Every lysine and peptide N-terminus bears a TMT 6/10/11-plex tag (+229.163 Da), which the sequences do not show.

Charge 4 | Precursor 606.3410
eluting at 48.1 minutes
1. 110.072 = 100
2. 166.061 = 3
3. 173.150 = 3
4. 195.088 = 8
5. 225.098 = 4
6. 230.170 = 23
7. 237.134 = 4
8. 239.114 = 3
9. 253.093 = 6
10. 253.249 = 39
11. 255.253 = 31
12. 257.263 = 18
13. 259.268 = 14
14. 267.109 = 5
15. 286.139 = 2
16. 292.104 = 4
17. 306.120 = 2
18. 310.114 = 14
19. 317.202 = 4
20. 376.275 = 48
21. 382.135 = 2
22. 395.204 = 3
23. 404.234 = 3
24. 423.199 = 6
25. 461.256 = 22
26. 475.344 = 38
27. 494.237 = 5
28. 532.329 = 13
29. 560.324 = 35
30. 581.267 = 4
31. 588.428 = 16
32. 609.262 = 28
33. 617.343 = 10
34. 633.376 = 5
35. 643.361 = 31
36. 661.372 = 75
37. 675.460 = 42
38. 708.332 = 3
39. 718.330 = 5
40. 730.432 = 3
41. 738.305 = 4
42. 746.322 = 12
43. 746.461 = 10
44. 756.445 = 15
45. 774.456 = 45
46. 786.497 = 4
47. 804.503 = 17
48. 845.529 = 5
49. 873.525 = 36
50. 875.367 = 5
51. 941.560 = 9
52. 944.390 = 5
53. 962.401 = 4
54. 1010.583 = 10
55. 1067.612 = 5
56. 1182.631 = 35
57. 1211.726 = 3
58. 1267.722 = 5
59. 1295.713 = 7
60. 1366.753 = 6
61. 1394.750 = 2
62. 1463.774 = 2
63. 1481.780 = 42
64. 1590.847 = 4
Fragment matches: 376.275 y1 +K, 475.344 y2 +V, 588.428 y3 +L, 675.460 y4 +S, 804.503 y5 +E, 941.560 y6 +H, 317.202 b1 +S, 404.234 b2 +S, 461.256 b3 +G, 560.324 b4 +V, 661.372 b5 +T, 774.456 b6 +L, 873.525 b7 +V, 1010.583 b8 +H, 1067.612 b9 +G, 1182.631 b10 +D, 1295.713 b11 +L, 1366.753 b12 +A, 1481.780 b13 +D, 786.497 y5-H2O, 1394.750 y11-H2O, 643.361 b5-H2O, 756.445 b6-H2O, 1463.774 b13-H2O, 532.329 a4, 633.376 a5, 746.461 a6, 845.529 a7, 1267.722 a11, 195.088 internal HG, 225.098 internal DH-CO, 237.134 internal VH, 239.114 internal HE-CO, 253.093 internal DH, 267.109 internal HE, 286.139 internal GDL, 310.114 internal HGD, 382.135 internal DHE, 423.199 internal HGDL, 110.072 Imm-H, 230.170 cleaved tag
Shortlist: {"SSGVTLVHGDLADHESLVK": 0.99}
PTMs: only the fixed ones; Molecular formula: C100[13C]8H178N26[15N]2O34; Theoretical neutral mass: 2421.3269 Da; Matched intensity: 78%; Bond coverage: 18 of 18; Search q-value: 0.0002; Protein: Phenylcoumaran benzylic ether reductase Betv6 (KIW84_024590, A0A9D5BCX8); Residues: 54-72; Protein's organism: Pisum sativum; Order not fixed by the main ion series: none

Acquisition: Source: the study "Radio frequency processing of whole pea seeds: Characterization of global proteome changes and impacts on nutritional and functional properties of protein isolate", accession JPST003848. Biological source: Lathyrus oleraceus subsp. oleraceus. Sample details: material: seed protein isolate. Digestion: trypsin. For these measurements the instrument was Q Exactive.